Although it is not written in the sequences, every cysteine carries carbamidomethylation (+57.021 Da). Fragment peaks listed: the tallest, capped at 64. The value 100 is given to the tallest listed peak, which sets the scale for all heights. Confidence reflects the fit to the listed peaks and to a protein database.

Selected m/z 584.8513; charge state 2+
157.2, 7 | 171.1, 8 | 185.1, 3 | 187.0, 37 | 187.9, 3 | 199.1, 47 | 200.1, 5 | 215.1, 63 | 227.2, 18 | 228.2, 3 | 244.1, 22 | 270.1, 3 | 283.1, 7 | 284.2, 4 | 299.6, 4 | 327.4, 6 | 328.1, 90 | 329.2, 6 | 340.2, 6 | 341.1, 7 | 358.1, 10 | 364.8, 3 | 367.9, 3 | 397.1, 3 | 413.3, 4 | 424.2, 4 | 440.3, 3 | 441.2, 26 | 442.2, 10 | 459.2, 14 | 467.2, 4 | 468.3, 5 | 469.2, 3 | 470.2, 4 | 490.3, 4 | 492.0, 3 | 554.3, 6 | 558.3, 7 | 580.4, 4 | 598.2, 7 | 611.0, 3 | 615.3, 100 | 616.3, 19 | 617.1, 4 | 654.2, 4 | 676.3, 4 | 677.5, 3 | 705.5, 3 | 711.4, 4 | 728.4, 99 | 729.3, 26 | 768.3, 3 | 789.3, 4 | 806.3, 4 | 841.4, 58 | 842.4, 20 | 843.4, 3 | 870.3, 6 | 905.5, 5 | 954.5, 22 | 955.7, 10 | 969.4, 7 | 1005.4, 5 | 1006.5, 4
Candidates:
#1 DVIILGVTNPK (prob. 99%)
Formula: C53H93N13O16
Monoisotopic mass: 1167.6863 Da
Precursor mass error: +1.5 ppm
Matched intensity: 75%
Backbone bonds with an ion: 8 of 10
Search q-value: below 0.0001
Organism: Filifactor alocis
Neutral mass: 1167.688 Da
Interpreted peaks:
244.1 → y2+
358.1 → y3+
459.2 → y4+
558.3 → y5+
615.3 → y6+
728.4 → y7+
364.8 → y7++
841.4 → y8+
954.5 → y9+
215.1 → b2+
328.1 → b3+
441.2 → b4+
554.3 → b5+
340.2 → y3-H2O+
341.1 → y3-NH3+
598.2 → y6-NH3+
711.4 → y7-NH3+
1005.4 → b10-NH3+
187.0 → a2+
442.2 → b4+ M+1
616.3 → y6+ M+1
729.3 → y7+ M+1
842.4 → y8+ M+1
955.7 → y9+ M+1
1006.5 → b10-NH3+ M+1

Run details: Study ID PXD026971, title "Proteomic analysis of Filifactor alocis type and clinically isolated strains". The biological material was derived from Filifactor alocis. The sample: material: cells; medium: fastidious anaerobe agar; time: 3 days; extract: tryptic digest (PreOmics iST). The sample was digested using trypsin. Mass spectrometer: Orbitrap Fusion. Fragmentation method: HCD. Fragment m/z values are accurate only to about 0.5.